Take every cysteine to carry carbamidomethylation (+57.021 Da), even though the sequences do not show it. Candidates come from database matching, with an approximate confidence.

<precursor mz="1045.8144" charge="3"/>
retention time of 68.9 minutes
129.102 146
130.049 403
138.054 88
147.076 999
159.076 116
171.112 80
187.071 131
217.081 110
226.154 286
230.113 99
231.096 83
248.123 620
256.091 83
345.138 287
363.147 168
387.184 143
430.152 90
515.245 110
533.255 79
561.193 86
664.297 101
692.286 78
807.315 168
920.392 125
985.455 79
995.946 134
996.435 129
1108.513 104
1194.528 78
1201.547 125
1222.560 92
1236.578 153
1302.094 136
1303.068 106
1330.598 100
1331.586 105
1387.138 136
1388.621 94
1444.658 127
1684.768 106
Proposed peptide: DASSSMLDLPKPPTEDTRAMEQAMGLDTQ, fairly confident, 90%
PTMs: none
Monoisotopic mass: 3134.4206 Da
Mass error: +0.2 ppm
Intensity explained: 87%
Bond coverage: 13 of 28
Protein's organism: Homo sapiens
Observed mass: 3134.421 Da
Order not fixed by the main ion series: D1-A2, S3-L7, P10-K11, P12-D16, T17-R18, A19-A23
What each peak is: y1-NH3 (130.049); y1 (147.076); a2 (159.076); int. GL (171.112); b2 (187.071); int. DT (217.081); int. PK (226.154); y2-H2O (230.113); y2-NH3 (231.096); y2 (248.123); b3-H2O (256.091); y3-H2O (345.138); y3 (363.147); int. GLDT (387.184); b5-H2O (430.152); y5-H2O (515.245); y5 (533.255); b6-H2O (561.193); y6 (664.297); b7 (692.286); b8 (807.315); b9 (920.392); y18 2+ (995.946); y20 2+ (1108.513); y11 (1194.528); y22 2+ (1222.560); b23 2+ (1236.578); b24 2+ (1302.094); b25 2+ (1330.598); b26 2+ (1387.138); b27 2+ (1444.658); b16 (1684.768)

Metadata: Sample species: Homo sapiens. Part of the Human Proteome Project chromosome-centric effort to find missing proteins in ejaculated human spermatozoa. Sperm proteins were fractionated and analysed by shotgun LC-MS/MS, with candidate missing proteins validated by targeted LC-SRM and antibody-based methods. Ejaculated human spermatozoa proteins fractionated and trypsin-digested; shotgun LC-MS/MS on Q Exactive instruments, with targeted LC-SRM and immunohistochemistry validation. The sample: material: ejaculated spermatozoa. Tandem mass spectra were obtained by HCD.